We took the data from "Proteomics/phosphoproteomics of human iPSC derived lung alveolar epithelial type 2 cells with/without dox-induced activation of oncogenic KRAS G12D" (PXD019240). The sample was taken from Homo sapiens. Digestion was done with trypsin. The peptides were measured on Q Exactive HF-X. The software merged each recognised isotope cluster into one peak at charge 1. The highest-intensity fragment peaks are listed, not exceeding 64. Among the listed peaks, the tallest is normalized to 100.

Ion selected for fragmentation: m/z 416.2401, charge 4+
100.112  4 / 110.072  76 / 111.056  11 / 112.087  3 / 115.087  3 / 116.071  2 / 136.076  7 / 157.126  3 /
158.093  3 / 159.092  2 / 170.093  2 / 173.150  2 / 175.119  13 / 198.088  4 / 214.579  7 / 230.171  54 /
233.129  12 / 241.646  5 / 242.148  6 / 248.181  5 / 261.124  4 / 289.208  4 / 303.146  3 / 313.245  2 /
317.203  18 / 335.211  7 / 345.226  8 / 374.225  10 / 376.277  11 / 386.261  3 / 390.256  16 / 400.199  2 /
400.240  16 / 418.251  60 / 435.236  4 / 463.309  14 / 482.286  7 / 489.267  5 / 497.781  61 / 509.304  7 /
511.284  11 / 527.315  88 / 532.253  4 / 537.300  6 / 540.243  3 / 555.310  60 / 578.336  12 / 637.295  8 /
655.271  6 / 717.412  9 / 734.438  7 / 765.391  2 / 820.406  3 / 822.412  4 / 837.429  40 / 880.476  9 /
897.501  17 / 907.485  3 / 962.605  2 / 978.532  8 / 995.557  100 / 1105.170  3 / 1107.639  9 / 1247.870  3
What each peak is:
a3	527.315
imm(H)	110.072
y6(2+)	497.781
b3	555.310
b2	418.251
cleaved tag	230.171
b1	317.203
y5	897.501
a2	390.256
b2-18	400.240
y2	463.309
y3	578.336
internal-PY-28	233.129
y1	376.277
b5-18(2+)	374.225
y7	1107.639
y4-17	717.412
y5-17	880.476
imm(Y)	136.076
y4	734.438
b3-18	537.300
y6-17(2+)	489.267
internal-PYRD	532.253
internal-PY	261.124
a1	289.208
imm(R-17)	112.087
Sequence: [TMT6plex]-STHIPYRDSK[TMT6plex]
How sure: 99%
Chemical formula: C68[13C]8H122N18[15N]2O21
Calculated mass: 1660.9302 Da
Precursor error: +0.6 ppm
Cleavages seen: 9 of 9
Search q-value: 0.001
Order not fixed by the main ion series: none